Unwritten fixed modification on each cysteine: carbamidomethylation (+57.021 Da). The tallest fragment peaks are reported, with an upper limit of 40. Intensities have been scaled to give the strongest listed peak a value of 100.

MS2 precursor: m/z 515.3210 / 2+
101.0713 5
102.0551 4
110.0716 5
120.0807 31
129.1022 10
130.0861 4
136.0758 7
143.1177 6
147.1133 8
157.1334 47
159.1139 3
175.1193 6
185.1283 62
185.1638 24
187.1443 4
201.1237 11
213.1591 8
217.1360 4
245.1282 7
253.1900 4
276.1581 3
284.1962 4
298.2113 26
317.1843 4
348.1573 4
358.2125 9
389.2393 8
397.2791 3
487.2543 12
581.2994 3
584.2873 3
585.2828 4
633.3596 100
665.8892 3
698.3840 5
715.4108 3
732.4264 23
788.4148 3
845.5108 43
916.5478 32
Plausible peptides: {"IALVPFLEK": 0.99}
PTMs: none
Precursor mass error: +0.4 ppm
Measured neutral mass: 1028.627 Da
Residues the ladder does not order: P5-F6
Ions assigned:
101.0713 5 ?
102.0551 4 imm. E
110.0716 5 ?
120.0807 31 imm. F
129.1022 10 y1-H2O
130.0861 4 y1-NH3
136.0758 7 ?
143.1177 6 ?
147.1133 8 y1
157.1334 47 a2
159.1139 3 ?
175.1193 6 ?
185.1283 62 b2
185.1638 24 int(LV-CO)
187.1443 4 ?
201.1237 11 ?
213.1591 8 int(LV)
217.1360 4 ?
245.1282 7 int(PF)
253.1900 4 ?
276.1581 3 y2
284.1962 4 int(ALV)
298.2113 26 b3
317.1843 4 y5++
348.1573 4 ?
358.2125 9 int(PFL)
389.2393 8 y3
397.2791 3 b4
487.2543 12 int(PFLE)
581.2994 3 ?
584.2873 3 ?
585.2828 4 ?
633.3596 100 y5
665.8892 3 ?
698.3840 5 ?
715.4108 3 y6-NH3
732.4264 23 y6
788.4148 3 ?
845.5108 43 y7
916.5478 32 y8

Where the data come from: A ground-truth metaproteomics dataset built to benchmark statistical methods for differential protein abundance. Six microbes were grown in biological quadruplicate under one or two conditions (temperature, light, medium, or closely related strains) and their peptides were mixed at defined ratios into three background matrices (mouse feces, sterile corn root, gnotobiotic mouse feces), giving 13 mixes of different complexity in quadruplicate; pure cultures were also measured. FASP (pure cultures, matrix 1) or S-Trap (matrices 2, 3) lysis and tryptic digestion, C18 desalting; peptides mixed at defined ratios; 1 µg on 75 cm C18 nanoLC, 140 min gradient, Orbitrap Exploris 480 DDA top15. The protease here was trypsin. Instrument used: Orbitrap Exploris 480. Fragmentation used: HCD.